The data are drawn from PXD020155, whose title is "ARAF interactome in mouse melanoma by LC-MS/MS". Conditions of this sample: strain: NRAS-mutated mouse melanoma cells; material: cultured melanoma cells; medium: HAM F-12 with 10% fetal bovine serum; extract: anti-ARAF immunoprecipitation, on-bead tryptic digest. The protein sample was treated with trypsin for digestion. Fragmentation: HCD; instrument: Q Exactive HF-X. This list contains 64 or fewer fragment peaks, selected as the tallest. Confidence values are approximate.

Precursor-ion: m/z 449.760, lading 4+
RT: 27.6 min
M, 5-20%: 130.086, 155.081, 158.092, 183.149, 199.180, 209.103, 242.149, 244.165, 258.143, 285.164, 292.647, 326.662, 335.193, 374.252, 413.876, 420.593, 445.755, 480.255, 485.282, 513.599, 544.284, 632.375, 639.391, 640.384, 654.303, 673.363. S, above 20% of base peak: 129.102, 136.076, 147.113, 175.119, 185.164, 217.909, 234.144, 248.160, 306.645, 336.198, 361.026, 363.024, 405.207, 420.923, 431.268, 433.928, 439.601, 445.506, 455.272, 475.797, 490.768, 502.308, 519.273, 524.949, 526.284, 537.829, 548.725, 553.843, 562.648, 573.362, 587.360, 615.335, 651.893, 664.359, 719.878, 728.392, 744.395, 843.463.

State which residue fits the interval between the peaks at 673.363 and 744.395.
gap=71.032; residue=alanine (A); residue mass=71.037

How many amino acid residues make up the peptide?
Its length is 16 residues.

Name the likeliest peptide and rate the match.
{"KVIQYLAHVASSHKSK": 0.99}

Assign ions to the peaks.
147.113 is y1; 234.144 is y2; 673.363 is y6; 744.395 is y7; 843.463 is y8; 490.768 is y9++; 526.284 is y10++; 664.359 is y12++; 728.392 is y13++; 632.375 is b5; 129.102 is y1-H2O; 130.086 is y1-NH3; 719.878 is y13-NH3++; 445.506 is parent-NH3++++; 136.076 is immonium Y; 445.755 is parent-NH3++++ M+1

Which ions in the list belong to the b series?
b5.